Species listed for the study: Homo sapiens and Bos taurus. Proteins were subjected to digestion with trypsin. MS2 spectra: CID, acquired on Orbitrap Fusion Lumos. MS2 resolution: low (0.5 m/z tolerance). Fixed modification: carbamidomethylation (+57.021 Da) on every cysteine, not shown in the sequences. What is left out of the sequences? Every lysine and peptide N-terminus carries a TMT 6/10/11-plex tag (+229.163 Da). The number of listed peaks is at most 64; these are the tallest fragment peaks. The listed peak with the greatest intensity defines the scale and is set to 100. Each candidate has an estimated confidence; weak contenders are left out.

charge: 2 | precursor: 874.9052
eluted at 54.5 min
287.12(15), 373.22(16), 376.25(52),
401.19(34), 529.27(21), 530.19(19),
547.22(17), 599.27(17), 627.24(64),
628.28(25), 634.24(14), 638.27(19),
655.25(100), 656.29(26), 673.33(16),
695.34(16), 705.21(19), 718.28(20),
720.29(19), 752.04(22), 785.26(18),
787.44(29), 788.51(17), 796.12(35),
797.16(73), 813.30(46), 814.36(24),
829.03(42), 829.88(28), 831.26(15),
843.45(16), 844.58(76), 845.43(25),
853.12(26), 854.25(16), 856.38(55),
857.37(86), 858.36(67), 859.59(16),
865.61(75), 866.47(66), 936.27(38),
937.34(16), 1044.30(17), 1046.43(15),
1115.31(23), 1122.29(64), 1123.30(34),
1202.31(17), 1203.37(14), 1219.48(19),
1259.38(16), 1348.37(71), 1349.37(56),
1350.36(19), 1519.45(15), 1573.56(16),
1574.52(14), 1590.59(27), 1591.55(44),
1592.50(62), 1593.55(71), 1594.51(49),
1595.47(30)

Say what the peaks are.
y5 (547.22) | y6 (634.24) | y7 (705.21) | y9 (936.27) | y10 (1122.29) | y12 (1348.37) | b1 (287.12) | b2 (401.19) | b4 (627.24) | b5 (813.30) | b7 (1044.30) | b8 (1115.31) | b9 (1202.31) | b10 (1259.38) | a2 (373.22) | a4 (599.27) | a5 (785.26) | a6 (856.38) | parent-H2O^2+ (865.61) | b4 13C (628.28) | b5 13C (814.36) | y9 13C (937.34) | y10 13C (1123.30) | b9 13C (1203.37) | y12 13C (1349.37)

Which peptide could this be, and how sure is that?
GNPEWACASGPMSR
P(correct): 0.99
Other possibilities: none close

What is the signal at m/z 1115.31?
m/z 1115.31 corresponds to b8, i.e. the first 8 residues (GNPEWACA), charge 1+.

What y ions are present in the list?
y5, y6, y7, y9, y10 and y12.